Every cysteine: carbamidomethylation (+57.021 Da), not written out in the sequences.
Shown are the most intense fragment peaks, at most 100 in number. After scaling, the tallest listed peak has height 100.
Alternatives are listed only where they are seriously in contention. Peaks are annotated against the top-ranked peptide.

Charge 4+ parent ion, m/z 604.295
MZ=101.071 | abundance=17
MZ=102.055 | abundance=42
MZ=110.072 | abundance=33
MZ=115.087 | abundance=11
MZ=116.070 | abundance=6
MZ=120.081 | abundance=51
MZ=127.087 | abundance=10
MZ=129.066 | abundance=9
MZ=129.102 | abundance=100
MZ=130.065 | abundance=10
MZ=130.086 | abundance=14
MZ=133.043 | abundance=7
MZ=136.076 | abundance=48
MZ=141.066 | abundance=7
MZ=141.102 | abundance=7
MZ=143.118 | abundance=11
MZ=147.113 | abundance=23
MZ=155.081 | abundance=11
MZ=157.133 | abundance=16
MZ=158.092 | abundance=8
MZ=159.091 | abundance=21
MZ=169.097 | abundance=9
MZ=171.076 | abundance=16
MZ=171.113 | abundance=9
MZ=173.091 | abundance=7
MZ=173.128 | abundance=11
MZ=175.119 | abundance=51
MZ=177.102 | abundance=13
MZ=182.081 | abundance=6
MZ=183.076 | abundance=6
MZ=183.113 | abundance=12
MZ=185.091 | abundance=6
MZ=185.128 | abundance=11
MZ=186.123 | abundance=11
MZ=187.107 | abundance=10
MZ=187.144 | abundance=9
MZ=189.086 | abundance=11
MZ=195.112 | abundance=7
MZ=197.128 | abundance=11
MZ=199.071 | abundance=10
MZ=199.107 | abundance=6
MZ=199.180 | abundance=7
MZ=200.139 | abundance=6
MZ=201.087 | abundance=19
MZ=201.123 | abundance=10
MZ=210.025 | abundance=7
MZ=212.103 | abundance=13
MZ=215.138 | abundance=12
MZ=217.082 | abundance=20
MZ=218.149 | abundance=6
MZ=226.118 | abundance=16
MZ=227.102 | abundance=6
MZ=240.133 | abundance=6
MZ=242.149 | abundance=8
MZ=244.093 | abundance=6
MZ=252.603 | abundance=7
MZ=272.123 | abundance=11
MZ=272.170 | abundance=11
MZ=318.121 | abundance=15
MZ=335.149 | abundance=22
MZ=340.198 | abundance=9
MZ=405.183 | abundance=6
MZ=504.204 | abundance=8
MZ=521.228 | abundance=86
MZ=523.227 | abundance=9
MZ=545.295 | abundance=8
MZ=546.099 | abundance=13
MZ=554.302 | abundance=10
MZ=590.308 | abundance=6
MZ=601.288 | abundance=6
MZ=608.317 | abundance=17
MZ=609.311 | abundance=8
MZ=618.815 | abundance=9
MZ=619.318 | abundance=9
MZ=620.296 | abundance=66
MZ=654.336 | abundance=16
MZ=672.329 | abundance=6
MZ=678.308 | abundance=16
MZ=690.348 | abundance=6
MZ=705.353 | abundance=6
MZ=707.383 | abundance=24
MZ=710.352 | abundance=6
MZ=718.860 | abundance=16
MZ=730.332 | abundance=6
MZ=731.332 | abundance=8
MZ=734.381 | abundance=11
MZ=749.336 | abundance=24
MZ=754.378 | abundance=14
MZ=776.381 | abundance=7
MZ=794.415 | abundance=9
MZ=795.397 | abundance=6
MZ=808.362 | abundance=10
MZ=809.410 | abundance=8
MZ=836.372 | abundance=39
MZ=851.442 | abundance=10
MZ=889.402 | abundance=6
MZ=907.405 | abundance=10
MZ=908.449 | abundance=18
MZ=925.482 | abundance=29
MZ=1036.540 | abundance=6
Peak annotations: y1 at 175.119; y2 at 335.149; y3 at 521.228; y4 at 620.296; y5 at 749.336; y6 at 836.372; y7 at 907.405; b2 at 186.123; b4 at 340.198; b8 at 608.317; b9 at 707.383; b10 at 794.415; b11 at 851.442; b12 at 908.449; b14 2+ at 554.302; b15 2+ at 618.815; b16 2+ at 654.336; b17 2+ at 718.860; b18 2+ at 754.378; y1-NH3 at 158.092; y2-NH3 at 318.121; y3-NH3 at 504.204; y3-NH3 2+ at 252.603; y5-H2O at 731.332; y7-H2O at 889.402; b2-NH3 at 169.097; b8-H2O at 590.308; b9-NH3 at 690.348; b14-H2O 2+ at 545.295; b17-NH3 2+ at 710.352; internal GPG at 212.103; internal AEA at 272.123; E immonium at 102.055; C(cam) immonium at 133.043; W immonium at 159.091; b15 2+ iso1 at 619.318
Rank 1: KGPGPGGGVSGGKAEAEAASEVWCR [secure]
Mods: only the fixed ones
Calculated monoisotopic mass: 2413.1445 Da
Intensity explained: 44%
Protein match: Arf-GAP domain and FG repeat-containing protein 2 (AGFG2, O95081)
Protein positions: 7-31
Species: Homo sapiens
Residues the ladder does not order: K1-G2, P3-G4, P5-G8, K13-A14

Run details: Sample organism: Homo sapiens. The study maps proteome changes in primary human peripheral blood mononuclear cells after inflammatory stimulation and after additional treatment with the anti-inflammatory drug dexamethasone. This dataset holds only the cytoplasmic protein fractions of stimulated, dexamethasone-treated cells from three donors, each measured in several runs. Experimental condition: material: peripheral blood mononuclear cells; treatment: inflammatory stimulation plus dexamethasone; extract: cytoplasmic proteins. Protease for the digest: trypsin. MS2 fragmentation method: HCD.